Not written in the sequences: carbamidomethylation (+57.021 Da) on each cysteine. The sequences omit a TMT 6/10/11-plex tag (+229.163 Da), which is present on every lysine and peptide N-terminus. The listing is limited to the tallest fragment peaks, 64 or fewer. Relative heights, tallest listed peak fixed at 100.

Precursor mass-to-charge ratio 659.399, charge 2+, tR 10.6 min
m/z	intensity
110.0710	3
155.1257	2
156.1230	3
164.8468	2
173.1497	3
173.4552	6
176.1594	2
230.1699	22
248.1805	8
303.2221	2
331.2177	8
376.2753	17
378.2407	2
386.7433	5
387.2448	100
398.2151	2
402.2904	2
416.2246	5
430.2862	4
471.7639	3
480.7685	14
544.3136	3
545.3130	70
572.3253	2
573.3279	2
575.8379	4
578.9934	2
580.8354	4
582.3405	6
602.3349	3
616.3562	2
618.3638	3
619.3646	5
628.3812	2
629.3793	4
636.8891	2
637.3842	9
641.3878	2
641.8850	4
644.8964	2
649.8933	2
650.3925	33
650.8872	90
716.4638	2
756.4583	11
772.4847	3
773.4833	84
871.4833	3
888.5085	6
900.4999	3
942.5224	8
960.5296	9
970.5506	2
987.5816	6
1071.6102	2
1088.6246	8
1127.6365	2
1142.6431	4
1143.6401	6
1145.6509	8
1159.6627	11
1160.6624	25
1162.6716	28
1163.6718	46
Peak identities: 376.2753 = y1, 716.4638 = y4, 773.4833 = y5, 387.2448 = y5 2+, 888.5085 = y6, 987.5816 = y7, 331.2177 = b1, 430.2862 = b2, 545.3130 = b3, 602.3349 = b4, 942.5224 = b7, 471.7639 = b7 2+, 756.4583 = y5-NH3, 378.2407 = y5-H2O 2+, 871.4833 = y6-NH3, 970.5506 = y7-NH3, 303.2221 = a1, 402.2904 = a2, 650.3925 = prec-H2O 2+, 650.8872 = prec-NH3 2+, 398.2151 = int(GPSR), 230.1699 = whole tag
Match: TVDGPSRK
Certainty: 95%
Modified residues: only the fixed ones | Theoretical neutral mass: 1316.7818 Da | Explained intensity: 65% | Bonds covered: 5 of 7 | Species: Homo sapiens | Stretches of unproven order: P5-R7

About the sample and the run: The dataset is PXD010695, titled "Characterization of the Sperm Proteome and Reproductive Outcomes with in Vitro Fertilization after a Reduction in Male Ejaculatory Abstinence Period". This sample is of Homo sapiens origin. Experimental condition: material: sperm from semen; clinical group: normal. Digestion was done with trypsin. Instrument = Orbitrap Fusion; fragmentation = HCD.